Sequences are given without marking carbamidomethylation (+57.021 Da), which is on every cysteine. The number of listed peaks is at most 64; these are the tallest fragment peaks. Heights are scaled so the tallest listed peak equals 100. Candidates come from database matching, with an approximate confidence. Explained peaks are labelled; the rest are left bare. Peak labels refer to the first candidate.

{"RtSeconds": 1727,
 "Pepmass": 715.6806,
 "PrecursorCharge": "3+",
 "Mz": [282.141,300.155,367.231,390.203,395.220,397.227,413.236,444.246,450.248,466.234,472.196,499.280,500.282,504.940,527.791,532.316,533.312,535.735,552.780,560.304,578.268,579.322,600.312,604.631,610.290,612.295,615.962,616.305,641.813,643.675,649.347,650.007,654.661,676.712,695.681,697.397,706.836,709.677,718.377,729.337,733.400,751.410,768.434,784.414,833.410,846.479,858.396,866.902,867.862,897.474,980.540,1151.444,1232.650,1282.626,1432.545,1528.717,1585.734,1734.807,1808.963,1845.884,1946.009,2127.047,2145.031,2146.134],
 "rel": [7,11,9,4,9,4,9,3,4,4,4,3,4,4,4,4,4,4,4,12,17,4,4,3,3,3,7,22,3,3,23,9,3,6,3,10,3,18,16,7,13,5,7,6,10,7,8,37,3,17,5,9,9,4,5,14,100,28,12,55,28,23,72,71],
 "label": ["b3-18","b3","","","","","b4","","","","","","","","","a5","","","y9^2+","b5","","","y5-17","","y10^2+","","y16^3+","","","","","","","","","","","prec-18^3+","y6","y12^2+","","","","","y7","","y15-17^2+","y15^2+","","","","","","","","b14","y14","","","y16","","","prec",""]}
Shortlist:
1) EGLLFGATHDRDDTQTNVR [very strong]
Modifications: none
Chemical formula: C89H141N29O33
Matched intensity: 48%
Backbone bonds with an ion: 9 of 18
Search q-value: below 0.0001
Protein match: tRNA 5-methylaminomethyl-2-thiouridine biosynthesis bifunctional protein MnmC (mnmC, Q9AA58)
Protein's organism: Caulobacter vibrioides
Precursor neutral mass: 2144.020 Da
Order not fixed by the main ion series: E1-L3, G6-A7, T8-H9, R11-D12, Q15-R19
Probably co-isolated: TVHGALATLNDGVEAPRPAEK (3+), giving 444.246: y4, 579.322: b6, 697.397: y6, 751.410: b8, 768.434: y7, 897.474: y8, 1946.009: y19

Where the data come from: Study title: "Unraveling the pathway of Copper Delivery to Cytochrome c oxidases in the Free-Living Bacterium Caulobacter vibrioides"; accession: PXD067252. Sampled organism(s): Caulobacter vibrioides NA1000. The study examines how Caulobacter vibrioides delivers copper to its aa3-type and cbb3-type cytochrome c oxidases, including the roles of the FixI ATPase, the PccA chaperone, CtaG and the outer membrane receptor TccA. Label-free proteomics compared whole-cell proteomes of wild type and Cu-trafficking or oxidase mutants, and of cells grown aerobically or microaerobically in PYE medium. Recorded for this sample: strain: NA1000; material: whole cells. Protease used: trypsin. The spectra were recorded on timsTOF Pro.